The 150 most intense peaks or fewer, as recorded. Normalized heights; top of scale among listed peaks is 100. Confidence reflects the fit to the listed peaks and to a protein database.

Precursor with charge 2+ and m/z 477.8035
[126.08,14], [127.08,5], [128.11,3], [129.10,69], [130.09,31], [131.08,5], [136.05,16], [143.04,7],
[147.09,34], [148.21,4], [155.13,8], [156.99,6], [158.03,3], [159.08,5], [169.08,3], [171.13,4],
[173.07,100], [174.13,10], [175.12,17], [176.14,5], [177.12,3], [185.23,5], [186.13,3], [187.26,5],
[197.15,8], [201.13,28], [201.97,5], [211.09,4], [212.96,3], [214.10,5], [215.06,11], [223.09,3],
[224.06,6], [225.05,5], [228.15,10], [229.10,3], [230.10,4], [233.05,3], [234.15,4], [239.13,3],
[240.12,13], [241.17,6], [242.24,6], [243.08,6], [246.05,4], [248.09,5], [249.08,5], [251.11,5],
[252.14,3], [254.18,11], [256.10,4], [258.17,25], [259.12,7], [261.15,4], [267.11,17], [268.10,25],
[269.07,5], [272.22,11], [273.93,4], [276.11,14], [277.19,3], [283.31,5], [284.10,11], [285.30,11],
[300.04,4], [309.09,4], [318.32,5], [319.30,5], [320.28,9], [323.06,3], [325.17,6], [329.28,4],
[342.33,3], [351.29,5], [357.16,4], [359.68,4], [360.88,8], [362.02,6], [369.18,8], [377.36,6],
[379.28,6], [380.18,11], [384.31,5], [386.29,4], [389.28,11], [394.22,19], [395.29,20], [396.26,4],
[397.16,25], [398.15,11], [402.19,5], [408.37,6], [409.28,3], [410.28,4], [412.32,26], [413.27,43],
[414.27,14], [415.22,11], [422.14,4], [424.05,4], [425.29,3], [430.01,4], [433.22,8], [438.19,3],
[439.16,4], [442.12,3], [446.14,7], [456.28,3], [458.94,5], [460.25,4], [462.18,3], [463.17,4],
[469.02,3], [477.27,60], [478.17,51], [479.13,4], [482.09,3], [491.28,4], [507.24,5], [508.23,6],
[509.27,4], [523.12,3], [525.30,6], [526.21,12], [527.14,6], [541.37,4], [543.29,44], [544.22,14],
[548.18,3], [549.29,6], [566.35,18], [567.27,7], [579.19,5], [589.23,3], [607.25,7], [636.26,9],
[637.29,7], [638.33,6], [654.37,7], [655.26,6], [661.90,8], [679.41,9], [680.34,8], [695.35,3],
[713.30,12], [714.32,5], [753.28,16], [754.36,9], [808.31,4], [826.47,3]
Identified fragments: y1-H2O (129.10); y5 (543.29); y1 (147.09); b3 (412.32); y2-H2O (258.17); b3-NH3 (395.29); b3-H2O (394.22); b5 (566.35); y5 13C (544.22); y2 (276.11); y6 (713.30); y5^2 (272.22); y3 (389.28); b6 (679.41); b5 13C (567.27); b5-NH3 (549.29); b2 (242.24); y5-H2O (525.30); y6 13C (714.32); a3 (384.31); b3-NH3 13C (396.26); b4-H2O (491.28); y6-H2O (695.35); y7 (826.47)
Call: KLK(ac)PGLEK
Confidence: high, 95%
Could also be: none found
Modified residues: acetylation on K3 | Molecular formula: C44H79N11O12 | Intensity explained: 26% | Backbone bonds with an ion: 6 of 7 | Protein's organism: Mus musculus | Order taken from the database: P4-G5

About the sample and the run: The sample originates from Mus musculus. Recorded on Orbitrap Fusion Lumos. Fragments were measured at unit resolution, so match them within 0.5 m/z.